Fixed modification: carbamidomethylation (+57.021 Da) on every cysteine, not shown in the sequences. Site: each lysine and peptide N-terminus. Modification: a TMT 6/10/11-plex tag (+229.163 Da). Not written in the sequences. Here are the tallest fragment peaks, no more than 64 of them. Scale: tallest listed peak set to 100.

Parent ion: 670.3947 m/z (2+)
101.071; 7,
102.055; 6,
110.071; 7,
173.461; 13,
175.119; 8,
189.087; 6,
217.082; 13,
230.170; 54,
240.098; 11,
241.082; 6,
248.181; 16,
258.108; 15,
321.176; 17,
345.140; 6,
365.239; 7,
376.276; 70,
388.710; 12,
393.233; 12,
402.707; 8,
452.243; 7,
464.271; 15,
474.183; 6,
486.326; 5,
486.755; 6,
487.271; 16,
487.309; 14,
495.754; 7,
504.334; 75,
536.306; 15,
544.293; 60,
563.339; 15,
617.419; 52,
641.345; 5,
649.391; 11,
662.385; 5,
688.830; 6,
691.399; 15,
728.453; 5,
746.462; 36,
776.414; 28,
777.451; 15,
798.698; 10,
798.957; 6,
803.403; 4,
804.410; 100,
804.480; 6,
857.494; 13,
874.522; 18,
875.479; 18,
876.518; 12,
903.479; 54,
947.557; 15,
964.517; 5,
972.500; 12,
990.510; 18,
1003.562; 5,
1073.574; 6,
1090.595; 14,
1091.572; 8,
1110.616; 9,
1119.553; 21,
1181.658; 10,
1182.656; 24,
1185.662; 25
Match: YAVQICK
Assignment confidence: firm, 99%
Molecular formula: C55[13C]8H104N12[15N]2O15S
Calculated monoisotopic mass: 1338.7735 Da
Precursor mass error: +1.0 ppm
Bonds covered: 6 of 6
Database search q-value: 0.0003
From protein: Tyrosine-protein kinase JAK1 (JAK1, P23458)
Protein positions: 983-989
Measured neutral mass: 1338.775 Da
Peaks accounted for: 101.071 is Q immonium; 230.170 is tag ion; 365.239 is a1+; 376.276 is y1+; 393.233 is b1+; 464.271 is b2+; 536.306 is y2+; 563.339 is b3+; 649.391 is y3+; 691.399 is b4+; 777.451 is y4+; 804.480 is b5+; 876.518 is y5+; 947.557 is y6+; 964.517 is b6+

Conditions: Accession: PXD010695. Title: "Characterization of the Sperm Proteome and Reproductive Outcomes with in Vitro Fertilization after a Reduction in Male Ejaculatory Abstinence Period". Source species: Homo sapiens. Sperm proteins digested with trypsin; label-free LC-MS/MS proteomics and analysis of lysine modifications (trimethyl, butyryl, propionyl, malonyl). Conditions of this sample: material: sperm from semen; clinical group: normal. Protein cleavage by trypsin. Mass spectrometer Orbitrap Fusion, fragmentation HCD.